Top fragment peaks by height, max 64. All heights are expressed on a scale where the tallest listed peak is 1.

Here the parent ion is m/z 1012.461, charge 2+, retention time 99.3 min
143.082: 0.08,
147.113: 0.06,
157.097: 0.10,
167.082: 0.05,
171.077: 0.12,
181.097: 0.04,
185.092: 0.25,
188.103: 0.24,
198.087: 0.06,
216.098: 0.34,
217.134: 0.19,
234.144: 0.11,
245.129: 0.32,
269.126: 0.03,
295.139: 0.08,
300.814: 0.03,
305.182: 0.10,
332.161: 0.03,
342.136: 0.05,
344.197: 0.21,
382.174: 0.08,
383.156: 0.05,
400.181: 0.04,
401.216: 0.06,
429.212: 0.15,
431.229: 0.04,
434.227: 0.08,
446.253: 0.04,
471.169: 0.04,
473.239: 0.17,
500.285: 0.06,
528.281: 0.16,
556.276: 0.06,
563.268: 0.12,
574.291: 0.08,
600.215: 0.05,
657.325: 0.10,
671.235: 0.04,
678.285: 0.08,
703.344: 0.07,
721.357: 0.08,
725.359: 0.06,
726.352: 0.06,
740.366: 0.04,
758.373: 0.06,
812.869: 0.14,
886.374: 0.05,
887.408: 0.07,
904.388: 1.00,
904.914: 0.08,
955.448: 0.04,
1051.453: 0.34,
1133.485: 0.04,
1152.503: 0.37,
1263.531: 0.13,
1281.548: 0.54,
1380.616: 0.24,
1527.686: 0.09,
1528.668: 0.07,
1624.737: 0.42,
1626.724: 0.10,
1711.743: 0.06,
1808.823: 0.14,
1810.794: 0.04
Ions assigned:
147.113,y1 +K
234.144,y2 +S
305.182,y3 +A
434.227,y4 +E
563.268,y5 +E
904.388,y8 +PED
1051.453,y9 +F
1152.503,y10 +T
1281.548,y11 +E
1380.616,y12 +V
1527.686,y13 +F
1624.737,y14 +P
812.869,y14^2
1808.823,y16 +PS
904.914,y16^2
216.098,b2 +NT
400.181,b4 +PS
886.374,y8-H2O
1263.531,y11-H2O
198.087,b2-H2O
295.139,b3-H2O
382.174,b4-H2O
383.156,b4-NH3
725.359,b7-H2O
726.352,b7-NH3
188.103,a2
157.097,int PS-CO
167.082,int PS-H2O
185.092,int PS
217.134,int PF-CO
245.129,int PF
332.161,int SPF
344.197,int PFV
429.212,int PSPF
431.229,int SPFV
471.169,int PEDE
473.239,int PFVE
528.281,int PSPFV
600.215,int PEDEE
657.325,int PSPFVE
721.357,int PFVETF
Suggested sequence: NTPSPFVETFPEDEEASK (secure)
Elemental formula: C89H130N20O34 | Matched intensity: 84% | Cleavages seen: 13 of 17 | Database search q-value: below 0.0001 | Protein: Glutamate--cysteine ligase catalytic subunit (Gclc, P19468) | Protein positions: 212-229 | Species: Rattus norvegicus | Measured neutral mass: 2022.907 Da | Order not fixed by the main ion series: N1-T2, P3-S4, P11-D13

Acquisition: The material is from Rattus norvegicus. Digest: trypsin. Spectra from Q Exactive, fragmentation method HCD.